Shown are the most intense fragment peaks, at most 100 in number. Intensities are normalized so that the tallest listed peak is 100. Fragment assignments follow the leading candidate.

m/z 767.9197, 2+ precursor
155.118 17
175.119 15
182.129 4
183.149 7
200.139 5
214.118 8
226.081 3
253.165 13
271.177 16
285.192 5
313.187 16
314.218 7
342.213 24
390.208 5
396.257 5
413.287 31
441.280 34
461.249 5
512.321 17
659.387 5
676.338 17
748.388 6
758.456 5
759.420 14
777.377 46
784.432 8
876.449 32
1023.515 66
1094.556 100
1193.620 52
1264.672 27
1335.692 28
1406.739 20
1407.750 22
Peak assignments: 175.119: y1, 390.208: y3, 461.249: y4, 676.338: y6, 777.377: y7, 876.449: y8, 1023.515: y9, 1094.556: y10, 1193.620: y11, 1264.672: y12, 1335.692: y13, 1406.739: y14, 200.139: b2, 271.177: b3, 342.213: b4, 441.280: b5, 512.321: b6, 659.387: b7, 758.456: b8, 182.129: b2-H2O, 253.165: b3-H2O, 314.218: a4, 413.287: a5, 759.420: precursor-NH3^2+, 214.118: internal AAA, 313.187: internal AAAV, 1407.750: y14 isotope
Suggested sequence: KAAAVAFVTNTASQR
Certainty: 0.99
Modified residues: none | Chemical formula: C66H111N21O21 | Calculated mass: 1533.8263 Da | Mass error: -1.0 ppm | Bond coverage: 12 of 14 | Measured neutral mass: 1533.825 Da | Cleavage: one end was not made by the enzyme

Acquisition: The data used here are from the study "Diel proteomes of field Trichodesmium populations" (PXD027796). The sample: organism: Trichodesmium; material: colonies of mixed morphology; setting: open ocean surface, subtropical Atlantic; extract: SDS protein extract, tryptic digest. Enzyme used for proteolysis: trypsin. Spectra were acquired on Q Exactive HF.